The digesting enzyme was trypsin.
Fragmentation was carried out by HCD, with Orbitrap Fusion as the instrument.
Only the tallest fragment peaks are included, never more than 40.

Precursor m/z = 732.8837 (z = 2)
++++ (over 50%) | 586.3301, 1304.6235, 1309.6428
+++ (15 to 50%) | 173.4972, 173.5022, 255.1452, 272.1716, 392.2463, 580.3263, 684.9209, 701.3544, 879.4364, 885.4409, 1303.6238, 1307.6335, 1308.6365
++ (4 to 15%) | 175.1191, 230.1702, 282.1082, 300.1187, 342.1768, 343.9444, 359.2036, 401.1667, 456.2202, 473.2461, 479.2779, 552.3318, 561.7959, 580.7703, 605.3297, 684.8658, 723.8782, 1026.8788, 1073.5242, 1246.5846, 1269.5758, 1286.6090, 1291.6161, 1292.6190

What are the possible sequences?
(+304.21)-SSTPSDINSPR 0.99

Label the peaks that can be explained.
y1 at 175.1191, y2-NH3 at 255.1452, y2 at 272.1716, int(PSD-H2O) at 282.1082, int(PSD) at 300.1187, y3-NH3 at 342.1768, y3 at 359.2036, b1 at 392.2463, int(TPSD) at 401.1667, y4-NH3 at 456.2202, y4 at 473.2461, b2 at 479.2779, a3 at 552.3318, b3 at 580.3263, y5 at 586.3301, y6 at 701.3544, p-H2O²⁺ at 723.8782, b6 at 879.4364, y8 at 885.4409, y10 at 1073.5242